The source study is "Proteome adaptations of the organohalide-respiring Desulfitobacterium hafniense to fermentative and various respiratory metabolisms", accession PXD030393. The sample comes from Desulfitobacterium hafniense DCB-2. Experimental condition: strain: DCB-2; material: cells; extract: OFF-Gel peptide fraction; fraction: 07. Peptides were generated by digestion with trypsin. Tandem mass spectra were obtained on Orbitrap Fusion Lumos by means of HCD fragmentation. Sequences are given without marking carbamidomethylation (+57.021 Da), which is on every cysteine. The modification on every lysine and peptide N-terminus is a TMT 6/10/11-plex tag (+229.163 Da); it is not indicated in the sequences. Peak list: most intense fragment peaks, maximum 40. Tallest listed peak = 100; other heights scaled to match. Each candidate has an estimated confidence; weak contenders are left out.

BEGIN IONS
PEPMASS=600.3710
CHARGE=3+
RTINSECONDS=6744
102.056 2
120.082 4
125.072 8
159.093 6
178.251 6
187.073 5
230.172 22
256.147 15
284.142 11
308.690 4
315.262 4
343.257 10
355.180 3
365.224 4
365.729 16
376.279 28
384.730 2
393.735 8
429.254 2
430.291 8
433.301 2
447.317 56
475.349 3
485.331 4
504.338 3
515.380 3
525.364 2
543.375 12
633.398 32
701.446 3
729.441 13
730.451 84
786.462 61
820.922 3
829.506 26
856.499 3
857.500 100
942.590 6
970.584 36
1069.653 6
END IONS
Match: LSLGEGAIVPWAK [99%]
Formula: C79[13C]8H141N17[15N]2O21
Monoisotopic mass: 1798.0759 Da
Mass error: +8.5 ppm
Backbone bonds with an ion: 11 of 12
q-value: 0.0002
From protein: UvrABC system protein A (uvrA, B8FYX7)
Position in protein: 299-311
Protein's organism: Desulfitobacterium hafniense
Observed mass: 1798.091 Da
Order taken from the database: G4-E5
Peak labels: 857.500 -> b7; 730.451 -> y4; 786.462 -> b6; 447.317 -> y2; 970.584 -> b8; 633.398 -> y3; 376.279 -> y1; 829.506 -> a7; 230.172 -> whole tag; 365.729 -> y4^2+; 256.147 -> internal-PW-CO; 729.441 -> b5; 543.375 -> b3; 284.142 -> internal-PW; 343.257 -> b1; 430.291 -> b2; 942.590 -> a8; 159.093 -> Imm-W; 1069.653 -> b9; 187.073 -> internal-GE; 315.262 -> a1; 308.690 -> y3-NH3^2+; 515.380 -> a3; 355.180 -> internal-PWA; 701.446 -> a5; 525.364 -> b3-H2O; 102.056 -> Imm-E